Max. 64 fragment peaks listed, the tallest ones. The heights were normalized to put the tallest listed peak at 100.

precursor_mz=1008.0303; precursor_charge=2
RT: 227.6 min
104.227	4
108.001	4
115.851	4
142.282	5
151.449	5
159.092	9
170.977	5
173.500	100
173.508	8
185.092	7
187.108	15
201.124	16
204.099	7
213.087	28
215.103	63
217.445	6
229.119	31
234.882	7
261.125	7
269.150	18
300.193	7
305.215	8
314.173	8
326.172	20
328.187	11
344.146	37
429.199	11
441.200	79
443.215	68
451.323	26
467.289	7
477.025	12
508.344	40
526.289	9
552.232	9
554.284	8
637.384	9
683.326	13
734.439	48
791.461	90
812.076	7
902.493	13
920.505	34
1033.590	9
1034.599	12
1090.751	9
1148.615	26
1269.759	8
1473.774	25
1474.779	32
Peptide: VDIDVPDLDIEGPEGK(+304.21)
How sure: 0.99
Competing matches: n/a
Error: +1.5 ppm
Matched intensity: 73%
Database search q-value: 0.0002
Taxon: Mus musculus
Neutral mass: 2014.046 Da
Residues the ladder does not order: V1-D2, P6-L8
Peak labels:
| m/z | ion |
|---|---|
| 185.09 | internal-PD-CO |
| 187.11 | a2 |
| 201.12 | internal-DI-CO |
| 213.09 | internal-PD |
| 215.10 | b2 |
| 229.12 | internal-DI |
| 300.19 | a3 |
| 305.22 | tag ion |
| 326.17 | internal-PDL |
| 328.19 | b3 |
| 344.15 | internal-DID |
| 441.20 | internal-PDLD |
| 443.22 | b4 |
| 451.32 | y1 |
| 508.34 | y2 |
| 554.28 | internal-PDLDI |
| 637.38 | y3 |
| 683.33 | internal-PDLDIE |
| 734.44 | y4 |
| 791.46 | y5 |
| 902.49 | y6-H2O |
| 920.51 | y6 |
| 1033.59 | y7 |
| 1148.62 | y8 |
| 1473.77 | y11 |
| 1474.78 | y11 iso1 |

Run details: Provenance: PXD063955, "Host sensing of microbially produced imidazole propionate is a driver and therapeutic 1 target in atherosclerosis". Material from Mus musculus was analysed. The study tests whether the microbial metabolite imidazole propionate (ImP) drives atherosclerosis through the imidazoline-1 receptor in myeloid cells. Mouse bone marrow-derived macrophages and embryonic fibroblasts were treated in vitro with or without ImP (10 µM), with or without the receptor antagonist AGN192403, for 3 h, then analysed by proteomics and phosphoproteomics. The enzyme used for digestion was trypsin. The fragmentation method was HCD, and the measurements were made on Orbitrap Fusion.